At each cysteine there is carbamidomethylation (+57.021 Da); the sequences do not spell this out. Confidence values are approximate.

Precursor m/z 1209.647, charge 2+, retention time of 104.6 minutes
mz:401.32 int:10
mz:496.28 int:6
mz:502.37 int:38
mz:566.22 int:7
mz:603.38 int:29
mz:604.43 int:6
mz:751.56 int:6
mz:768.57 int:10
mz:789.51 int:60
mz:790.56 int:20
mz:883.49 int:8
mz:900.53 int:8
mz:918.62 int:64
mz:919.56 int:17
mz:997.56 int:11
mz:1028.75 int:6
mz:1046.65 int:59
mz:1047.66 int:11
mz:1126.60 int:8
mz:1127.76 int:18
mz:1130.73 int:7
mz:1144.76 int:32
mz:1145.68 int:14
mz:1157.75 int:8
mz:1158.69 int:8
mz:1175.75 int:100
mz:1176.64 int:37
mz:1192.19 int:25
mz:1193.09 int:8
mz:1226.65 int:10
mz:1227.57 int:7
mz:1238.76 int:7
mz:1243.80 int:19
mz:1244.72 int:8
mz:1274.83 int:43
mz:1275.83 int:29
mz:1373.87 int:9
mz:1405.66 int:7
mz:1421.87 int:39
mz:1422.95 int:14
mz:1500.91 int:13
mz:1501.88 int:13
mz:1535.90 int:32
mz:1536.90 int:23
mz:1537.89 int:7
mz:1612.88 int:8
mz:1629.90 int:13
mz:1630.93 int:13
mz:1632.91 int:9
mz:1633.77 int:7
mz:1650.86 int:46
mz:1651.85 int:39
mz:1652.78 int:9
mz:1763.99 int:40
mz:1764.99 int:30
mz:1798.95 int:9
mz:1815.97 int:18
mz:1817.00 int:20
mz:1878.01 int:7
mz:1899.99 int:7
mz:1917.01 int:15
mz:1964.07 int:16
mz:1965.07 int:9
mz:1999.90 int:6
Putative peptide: VNVAASLLDNFVEQEWTTILR (confidence 0.90)
PTMs: none
Theoretical neutral mass: 2417.2591 Da
Backbone bonds with an ion: 13 of 20
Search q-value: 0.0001
Source protein: Mitochondrial SSU ribosomal protein (Tb11.02.0130, Q386Q7)
Position in protein: 662-682
Measured neutral mass: 2417.279 Da
Peak labels: 401.32 = y3, 502.37 = y4, 603.38 = y5, 604.43 = y5 13C, 751.56 = b8-NH3, 768.57 = b8, 789.51 = y6, 790.56 = y6 13C, 883.49 = b9, 900.53 = y7-H2O, 918.62 = y7, 919.56 = y7 13C, 997.56 = b10, 1028.75 = y8-H2O, 1046.65 = y8, 1047.66 = y8 13C, 1126.60 = b11-H2O, 1127.76 = b11-NH3, 1144.76 = b11, 1145.68 = b11 13C, 1157.75 = y9-H2O, 1158.69 = y9-NH3, 1175.75 = y9, 1176.64 = y9 13C, 1226.65 = b12-NH3, 1227.57 = b12-NH3 13C, 1243.80 = b12, 1244.72 = b12 13C, 1274.83 = y10, 1275.83 = y10 13C, 1421.87 = y11, 1422.95 = y11 13C, 1500.91 = b14, 1501.88 = b14 13C, 1535.90 = y12, 1536.90 = y12 13C, 1612.88 = b15-NH3, 1629.90 = b15, 1630.93 = b15 13C, 1632.91 = y13-H2O, 1633.77 = y13-H2O 13C, 1650.86 = y13, 1651.85 = y13 13C, 1763.99 = y14, 1764.99 = y14 13C, 1798.95 = b16-NH3, 1815.97 = b16, 1817.00 = b16 13C, 1899.99 = b17-NH3, 1917.01 = b17, 1964.07 = y16, 1965.07 = y16 13C

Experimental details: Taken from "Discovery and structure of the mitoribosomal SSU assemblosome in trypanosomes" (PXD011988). This sample is of Trypanosoma brucei brucei TREU927 origin. Sample conditions: strain: TREU927; material: affinity-purified mitoribosomal small subunit assembly intermediate. The digestion used trypsin. Data were collected on LTQ Orbitrap Elite. Fragment tolerance: 0.5 m/z.